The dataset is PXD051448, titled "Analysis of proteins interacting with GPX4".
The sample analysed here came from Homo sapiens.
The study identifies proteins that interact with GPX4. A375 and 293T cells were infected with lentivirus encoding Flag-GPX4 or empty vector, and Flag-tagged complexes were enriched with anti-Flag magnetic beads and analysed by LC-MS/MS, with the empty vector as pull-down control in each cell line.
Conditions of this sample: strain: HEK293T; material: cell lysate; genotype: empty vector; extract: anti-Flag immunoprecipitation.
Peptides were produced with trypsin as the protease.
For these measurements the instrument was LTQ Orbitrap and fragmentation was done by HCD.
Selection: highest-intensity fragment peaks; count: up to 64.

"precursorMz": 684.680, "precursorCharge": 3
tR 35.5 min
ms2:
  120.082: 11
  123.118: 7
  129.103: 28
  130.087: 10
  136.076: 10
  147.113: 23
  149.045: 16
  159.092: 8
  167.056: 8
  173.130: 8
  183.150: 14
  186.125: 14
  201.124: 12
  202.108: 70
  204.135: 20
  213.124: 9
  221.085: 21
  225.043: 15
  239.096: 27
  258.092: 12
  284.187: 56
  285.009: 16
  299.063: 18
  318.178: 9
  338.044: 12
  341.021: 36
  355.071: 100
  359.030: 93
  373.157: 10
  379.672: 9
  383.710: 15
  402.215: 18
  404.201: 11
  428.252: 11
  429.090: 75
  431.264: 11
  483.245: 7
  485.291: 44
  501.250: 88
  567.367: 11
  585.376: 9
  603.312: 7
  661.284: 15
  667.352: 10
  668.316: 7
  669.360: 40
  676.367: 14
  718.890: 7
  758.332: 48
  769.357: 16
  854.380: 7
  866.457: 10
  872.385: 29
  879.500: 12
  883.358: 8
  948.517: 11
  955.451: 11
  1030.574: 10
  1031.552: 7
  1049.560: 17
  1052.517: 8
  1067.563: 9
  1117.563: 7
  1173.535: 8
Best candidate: K(+57.02)LEPSGPISTINPC(+57.02)PPC(+57.02)K
Assignment confidence: 40%
Other candidates: (+57.02)-KLEPSGPISTINPC(+57.02)PPC(+57.02)K [40%]; KLE(+57.02)PSGPISTINPC(+57.02)PPC(+57.02)K [10%]
The fragments leave the site open.
Measured neutral mass: 2051.018 Da
Ion assignments for the first candidate:
* 129.103 = y(1)-18
* 130.087 = y(1)-17
* 147.113 = y(1)
* 379.672 = y(6)^2
* 383.710 = b(7)^2
* 404.201 = y(3)
* 428.252 = b(3)
* 501.250 = y(4)
* 661.284 = y(5)
* 669.360 = b(6)
* 758.332 = y(6)
* 872.385 = y(7)
* 879.500 = b(8)
* 948.517 = b(9)-18
* 1049.560 = b(10)-18
* 1067.563 = b(10)
* 1173.535 = y(10)